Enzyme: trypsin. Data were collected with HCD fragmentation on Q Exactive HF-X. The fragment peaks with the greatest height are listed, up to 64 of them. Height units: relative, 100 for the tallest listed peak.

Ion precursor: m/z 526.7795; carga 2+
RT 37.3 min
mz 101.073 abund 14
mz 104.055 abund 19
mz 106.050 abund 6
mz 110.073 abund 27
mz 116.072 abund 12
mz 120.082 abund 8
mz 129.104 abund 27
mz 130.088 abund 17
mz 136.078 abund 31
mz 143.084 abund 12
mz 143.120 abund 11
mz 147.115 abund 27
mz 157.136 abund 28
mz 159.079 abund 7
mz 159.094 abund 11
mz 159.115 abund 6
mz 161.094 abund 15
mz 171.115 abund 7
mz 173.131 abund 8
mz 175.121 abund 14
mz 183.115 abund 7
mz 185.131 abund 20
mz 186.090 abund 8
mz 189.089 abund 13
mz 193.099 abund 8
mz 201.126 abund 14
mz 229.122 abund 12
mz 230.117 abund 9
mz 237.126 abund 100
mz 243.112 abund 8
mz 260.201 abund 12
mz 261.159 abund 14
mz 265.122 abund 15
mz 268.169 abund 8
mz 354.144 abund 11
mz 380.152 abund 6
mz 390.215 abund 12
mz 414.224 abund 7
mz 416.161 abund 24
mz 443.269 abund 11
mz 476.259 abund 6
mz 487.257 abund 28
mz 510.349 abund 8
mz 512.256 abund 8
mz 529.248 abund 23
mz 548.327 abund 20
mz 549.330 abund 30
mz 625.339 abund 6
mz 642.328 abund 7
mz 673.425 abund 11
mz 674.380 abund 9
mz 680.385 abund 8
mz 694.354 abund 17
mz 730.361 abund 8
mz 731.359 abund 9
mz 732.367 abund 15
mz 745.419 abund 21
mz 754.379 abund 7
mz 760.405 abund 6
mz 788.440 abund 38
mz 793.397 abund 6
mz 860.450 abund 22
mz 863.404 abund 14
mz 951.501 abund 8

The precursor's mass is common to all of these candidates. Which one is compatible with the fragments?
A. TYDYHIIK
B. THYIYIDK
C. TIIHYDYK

Option A: TYDYHIIK. b and y ions matched: 8 for A, 3 for B and 3 for C.

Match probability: 98%
Peak identities: 110.073: imm. H | 129.104: y1-18 | 130.088: y1-17 | 136.078: imm. Y | 147.115: y1 | 237.126: a2 | 260.201: y2 | 265.122: b2 | 380.152: b3 | 416.161: DYH internal | 476.259: y7(2+) | 510.349: y4 | 529.248: DYHI internal | 788.440: y6 | 951.501: y7